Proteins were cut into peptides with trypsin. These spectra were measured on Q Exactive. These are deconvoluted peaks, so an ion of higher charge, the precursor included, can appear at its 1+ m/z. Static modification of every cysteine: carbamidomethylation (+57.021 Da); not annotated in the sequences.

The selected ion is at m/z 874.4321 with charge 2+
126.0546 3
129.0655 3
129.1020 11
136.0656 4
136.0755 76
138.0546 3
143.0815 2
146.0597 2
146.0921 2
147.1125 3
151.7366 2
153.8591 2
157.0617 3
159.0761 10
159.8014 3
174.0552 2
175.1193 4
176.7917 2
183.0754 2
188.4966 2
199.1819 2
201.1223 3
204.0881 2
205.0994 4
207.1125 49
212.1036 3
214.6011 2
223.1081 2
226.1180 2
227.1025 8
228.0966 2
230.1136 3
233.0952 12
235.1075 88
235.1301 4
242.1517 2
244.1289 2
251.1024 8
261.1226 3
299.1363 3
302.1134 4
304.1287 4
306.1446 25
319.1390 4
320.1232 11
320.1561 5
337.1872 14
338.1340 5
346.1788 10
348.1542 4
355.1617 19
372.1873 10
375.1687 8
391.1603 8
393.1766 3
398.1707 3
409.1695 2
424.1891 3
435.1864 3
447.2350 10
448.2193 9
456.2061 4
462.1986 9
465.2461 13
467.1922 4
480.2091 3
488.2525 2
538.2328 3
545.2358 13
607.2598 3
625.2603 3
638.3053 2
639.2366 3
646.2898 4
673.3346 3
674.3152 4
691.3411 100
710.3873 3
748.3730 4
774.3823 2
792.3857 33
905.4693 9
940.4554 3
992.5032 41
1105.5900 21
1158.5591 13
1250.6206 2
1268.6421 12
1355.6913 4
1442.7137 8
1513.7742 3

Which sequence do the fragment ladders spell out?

Charge 2+ and m/z 874.4321 put the neutral mass of the precursor at 1746.850 Da.

From a start of water plus a proton (19.018), the y ions read from the C-terminal end:
y1 147.1125: +128.0947 = K
y2 337.1872: +190.0747 = W(+3.99)
y3 465.2461: +128.0589 = Q
y5 691.3411: +226.0950 = a mass that would fit E + P
y6 792.3857: +101.0446 = T
y7 905.4693: +113.0836 = L/I
y8 992.5032: +87.0339 = S
y9 1105.5900: +113.0868 = L/I
y10 1268.6421: +163.0521 = Y
y11 1355.6913: +87.0492 = S
y12 1442.7137: +87.0224 = S
Final y -> MH+: 305.14 = a gap, not read here

Starting from a proton (1.007), the b series reads from the N-terminus:
b2 235.1075: +234.1002 = a mass that would fit A + Y, or F + S, or H + P
b3 306.1446: +71.0371 = A
b4 393.1766: +87.0320 = S
b5 480.2091: +87.0325 = S

Result: [234.1002]ASSYLSLT[226.0950]QW[+3.9949]K, incomplete where a mass is shown. Any L could be I.

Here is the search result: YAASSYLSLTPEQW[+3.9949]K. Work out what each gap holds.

The gap of 234.1002 is YA, calculated 234.100.
The gap of 226.0950 is PE, calculated 226.095.
The whole peptide comes to 1746.846 Da, against 1746.850 measured.

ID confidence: fairly high, 90%
Interpreted peaks: y1 = 147.11, y2 = 337.19, y3 = 465.25, y5 = 691.34, y6 = 792.39, y7 = 905.47, y8 = 992.50, y9 = 1105.59, y10 = 1268.64, y11 = 1355.69, y12 = 1442.71, b2 = 235.11, b3 = 306.14, b4 = 393.18, b5 = 480.21, y1-H2O = 129.10, y2-NH3 = 320.16, y3-H2O = 447.24, y3-NH3 = 448.22, y5-H2O = 673.33, y5-NH3 = 674.32, y6-H2O = 774.38, y13-H2O^2 = 748.37, b4-H2O = 375.17, b5-H2O = 462.20, b6-H2O = 625.26, a2 = 207.11, AA internal = 143.08, AS internal = 159.08, LS internal = 201.12, AAS-H2O internal = 212.10, SY-CO internal = 223.11, PE internal = 227.10, AAS internal = 230.11, SY internal = 251.10, QW[+3.9949] internal = 319.14, SSY-H2O internal = 320.12, SSY internal = 338.13, PEQ internal = 355.16, ASSY internal = 409.17, TPEQ internal = 456.21, PEQW[+3.9949] internal = 545.24, imm Y = 136.08